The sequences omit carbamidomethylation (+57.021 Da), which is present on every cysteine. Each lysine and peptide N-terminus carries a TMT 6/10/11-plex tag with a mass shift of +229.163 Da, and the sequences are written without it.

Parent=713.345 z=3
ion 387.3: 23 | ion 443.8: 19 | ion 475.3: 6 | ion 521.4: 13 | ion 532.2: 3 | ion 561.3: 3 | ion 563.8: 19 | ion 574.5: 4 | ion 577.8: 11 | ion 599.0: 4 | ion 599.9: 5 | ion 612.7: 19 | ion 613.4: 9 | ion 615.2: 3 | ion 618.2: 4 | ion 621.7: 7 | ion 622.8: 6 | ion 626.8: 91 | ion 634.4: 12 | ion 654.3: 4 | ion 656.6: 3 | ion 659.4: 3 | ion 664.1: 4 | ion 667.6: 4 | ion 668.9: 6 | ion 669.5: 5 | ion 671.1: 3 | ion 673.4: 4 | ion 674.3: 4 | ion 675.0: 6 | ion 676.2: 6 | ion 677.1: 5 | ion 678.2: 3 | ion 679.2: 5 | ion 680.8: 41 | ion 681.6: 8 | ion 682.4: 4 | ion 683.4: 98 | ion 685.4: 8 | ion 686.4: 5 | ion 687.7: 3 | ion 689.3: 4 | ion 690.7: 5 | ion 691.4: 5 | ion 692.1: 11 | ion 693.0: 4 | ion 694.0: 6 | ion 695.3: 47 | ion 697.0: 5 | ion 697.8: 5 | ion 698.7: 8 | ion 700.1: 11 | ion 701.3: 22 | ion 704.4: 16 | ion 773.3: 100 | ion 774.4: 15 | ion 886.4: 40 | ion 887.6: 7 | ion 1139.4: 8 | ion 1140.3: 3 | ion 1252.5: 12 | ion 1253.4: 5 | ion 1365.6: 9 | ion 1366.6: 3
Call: LIEGDTGS[Phospho]GIIPDEQER
Estimated confidence: 0.50
Not ruled out: LIEGDT[Phospho]GSGIIPDEQER (confidence 0.45)
Too few site-determining ions to place the modification firmly.
From protein: Protein FMP42 (FMP42, Q04991)
Location: 231-247
Species: Saccharomyces cerevisiae
Peak assignments for the leading candidate:
773.3	y6+
683.4	b11++
626.8	b10++
680.8	parent-H3PO4+++
886.4	y7+
387.3	y6++
612.7	y10++
443.8	y7++
774.4	y6+ isotope
521.4	b9-H3PO4++
634.4	b11-H3PO4++
1252.5	b10+
700.1	y13-H3PO4++
577.8	b10-H3PO4++
1365.6	b11+
1139.4	b9+
887.6	y7+ isotope
1253.4	b10+ isotope
691.4	y12++
1366.6	b11+ isotope
1140.3	b9+ isotope

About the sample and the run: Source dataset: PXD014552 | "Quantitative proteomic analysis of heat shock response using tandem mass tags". The specimen is from Saccharomyces cerevisiae. Reduction (TCEP), alkylation (iodoacetamide), chloroform-methanol cleanup, trypsin digestion, Sep-Pak desalting, TMT 2-plex labelling, basic-pH C18 fractionation into super-fractions, nano-LC C18 on Orbitrap Fusion/Lumos with CID MS2 ion trap and SPS-HCD MS3 (multinotch). Sample conditions: run type: fraction series; method: TMT 2-plex, multinotch SPS-MS3, Orbitrap Fusion. Expect fragment mass errors of up to 0.5 m/z.